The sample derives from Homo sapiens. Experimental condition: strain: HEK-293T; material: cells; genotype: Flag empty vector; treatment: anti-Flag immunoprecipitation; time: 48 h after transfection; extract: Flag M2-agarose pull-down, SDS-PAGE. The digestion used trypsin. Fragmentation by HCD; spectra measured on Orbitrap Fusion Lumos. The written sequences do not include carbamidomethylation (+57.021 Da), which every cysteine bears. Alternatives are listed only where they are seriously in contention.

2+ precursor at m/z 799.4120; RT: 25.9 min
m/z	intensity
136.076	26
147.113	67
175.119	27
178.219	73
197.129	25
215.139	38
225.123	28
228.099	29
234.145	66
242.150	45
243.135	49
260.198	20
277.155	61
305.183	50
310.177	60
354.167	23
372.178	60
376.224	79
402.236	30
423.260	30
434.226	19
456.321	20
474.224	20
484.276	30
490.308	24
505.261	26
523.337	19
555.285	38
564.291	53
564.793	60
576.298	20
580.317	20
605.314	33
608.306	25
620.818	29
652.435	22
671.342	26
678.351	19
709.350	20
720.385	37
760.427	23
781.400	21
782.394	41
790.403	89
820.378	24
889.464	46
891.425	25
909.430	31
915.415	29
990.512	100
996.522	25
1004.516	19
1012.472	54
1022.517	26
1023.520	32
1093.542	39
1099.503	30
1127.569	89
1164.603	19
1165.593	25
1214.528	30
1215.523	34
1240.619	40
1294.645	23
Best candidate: ELEVHTEALAAEASK
Match confidence: 0.90
Other candidates: none in contention
Modifications: none; Elemental formula: C68H112N18O26; Precursor error: +6.2 ppm; Matched intensity: 53%; Cleavages seen: 13 of 14; Neutral mass: 1596.809 Da; Residues the ladder does not order: E1-L2
Peak labels:
147.113 → y1
215.139 → a2
225.123 → b2-H2O
234.145 → y2
243.135 → b2
305.183 → y3
354.167 → b3-H2O
372.178 → b3
434.226 → y4
505.261 → y5
555.285 → y11-H2O^2+
564.291 → y11^2+
564.793 → y11^2+ 13C
576.298 → y6
605.314 → y12-NH3^2+
608.306 → b5
678.351 → y13^2+
709.350 → b6
760.427 → y8
790.403 → prec-H2O^2+
820.378 → b7-H2O
889.464 → y9
891.425 → b8-H2O
909.430 → b8
990.512 → y10
1004.516 → b9-H2O
1022.517 → b9
1023.520 → b9 13C
1093.542 → b10
1127.569 → y11
1164.603 → b11